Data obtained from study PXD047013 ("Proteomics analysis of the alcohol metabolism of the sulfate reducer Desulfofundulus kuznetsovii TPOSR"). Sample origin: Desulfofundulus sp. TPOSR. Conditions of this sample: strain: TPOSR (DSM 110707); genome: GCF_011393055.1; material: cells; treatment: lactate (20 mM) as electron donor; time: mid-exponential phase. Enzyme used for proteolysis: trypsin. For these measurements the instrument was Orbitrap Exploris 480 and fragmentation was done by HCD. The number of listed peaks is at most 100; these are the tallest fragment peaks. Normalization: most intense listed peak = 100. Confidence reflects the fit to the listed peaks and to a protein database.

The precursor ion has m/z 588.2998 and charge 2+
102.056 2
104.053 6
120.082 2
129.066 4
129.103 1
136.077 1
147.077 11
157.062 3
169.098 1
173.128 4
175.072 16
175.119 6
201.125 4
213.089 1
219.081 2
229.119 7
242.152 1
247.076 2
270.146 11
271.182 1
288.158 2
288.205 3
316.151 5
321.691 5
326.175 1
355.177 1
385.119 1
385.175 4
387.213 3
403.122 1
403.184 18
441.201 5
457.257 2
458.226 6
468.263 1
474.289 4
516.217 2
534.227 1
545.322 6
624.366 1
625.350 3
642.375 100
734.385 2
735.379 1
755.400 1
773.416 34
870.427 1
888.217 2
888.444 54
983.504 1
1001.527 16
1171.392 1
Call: SSLDMPAWLR
Reliability: 99%
Other candidates: n/a
Backbone bonds with an ion: 8 of 9
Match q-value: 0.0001
Protein: Deoxyribonuclease-4 (SAMN02745219_03045, A0A1M6L4C7)
Measured neutral mass: 1174.585 Da
Order not shown by the fragments: none
Identified fragments: 104.053 Imm-M, 147.077 a2, 157.062 b2-H2O, 169.098 int. PA, 173.128 int. SL-CO, 175.072 b2, 175.119 y1, 201.125 int. SL, 219.081 int. DM-CO, 229.119 int. LD, 247.076 int. DM, 270.146 b3-H2O, 288.158 b3, 288.205 y2, 316.151 int. SLD, 321.691 y5++, 355.177 int. PAW, 385.175 b4-H2O, 387.213 y6++, 403.184 b4, 457.257 y3-NH3, 468.263 int. PAWL, 474.289 y3, 516.217 b5-H2O, 534.227 b5, 545.322 y4, 625.350 y5-NH3, 642.375 y5, 773.416 y6, 870.427 y7-H2O, 888.444 y7, 1001.527 y8